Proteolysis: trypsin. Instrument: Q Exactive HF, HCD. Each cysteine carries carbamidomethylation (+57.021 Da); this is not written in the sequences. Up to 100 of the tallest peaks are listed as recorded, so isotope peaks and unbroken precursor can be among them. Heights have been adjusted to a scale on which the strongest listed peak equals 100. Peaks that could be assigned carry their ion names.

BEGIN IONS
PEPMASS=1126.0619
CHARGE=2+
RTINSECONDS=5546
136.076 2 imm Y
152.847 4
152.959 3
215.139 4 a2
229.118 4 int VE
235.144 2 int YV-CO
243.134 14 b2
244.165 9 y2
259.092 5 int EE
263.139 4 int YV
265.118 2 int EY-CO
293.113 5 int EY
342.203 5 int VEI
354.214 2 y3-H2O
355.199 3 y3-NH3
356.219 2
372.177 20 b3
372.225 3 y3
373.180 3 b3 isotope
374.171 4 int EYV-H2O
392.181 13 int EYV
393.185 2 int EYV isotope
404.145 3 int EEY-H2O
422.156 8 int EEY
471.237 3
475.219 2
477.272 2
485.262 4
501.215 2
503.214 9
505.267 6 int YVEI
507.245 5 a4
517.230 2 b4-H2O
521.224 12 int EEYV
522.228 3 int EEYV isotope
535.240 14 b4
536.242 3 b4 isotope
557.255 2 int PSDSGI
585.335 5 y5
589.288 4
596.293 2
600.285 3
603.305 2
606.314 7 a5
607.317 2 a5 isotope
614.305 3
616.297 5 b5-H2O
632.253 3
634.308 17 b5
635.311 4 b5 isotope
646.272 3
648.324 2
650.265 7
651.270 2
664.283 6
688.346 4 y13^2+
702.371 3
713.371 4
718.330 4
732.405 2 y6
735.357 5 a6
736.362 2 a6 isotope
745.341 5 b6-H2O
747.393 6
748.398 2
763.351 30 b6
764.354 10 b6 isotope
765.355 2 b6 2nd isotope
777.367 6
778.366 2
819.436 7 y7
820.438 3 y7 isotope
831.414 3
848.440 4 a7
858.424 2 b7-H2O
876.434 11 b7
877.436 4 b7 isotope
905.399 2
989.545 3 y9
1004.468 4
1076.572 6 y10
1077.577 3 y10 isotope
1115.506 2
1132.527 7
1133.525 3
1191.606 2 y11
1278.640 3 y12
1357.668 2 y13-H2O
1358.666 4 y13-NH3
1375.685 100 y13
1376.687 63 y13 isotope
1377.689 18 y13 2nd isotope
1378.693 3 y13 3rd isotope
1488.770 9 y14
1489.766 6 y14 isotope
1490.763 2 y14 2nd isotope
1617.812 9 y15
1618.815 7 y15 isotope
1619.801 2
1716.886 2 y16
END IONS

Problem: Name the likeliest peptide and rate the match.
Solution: LEEYVEIPSDSGISFNVQPK
Probability: 99%

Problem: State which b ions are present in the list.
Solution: b2, b3, b4, b5, b6 and b7.

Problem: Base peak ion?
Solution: m/z 1375.685 is due to y13, that is, the last 13 residues (PSDSGISFNVQPK), charge 1+.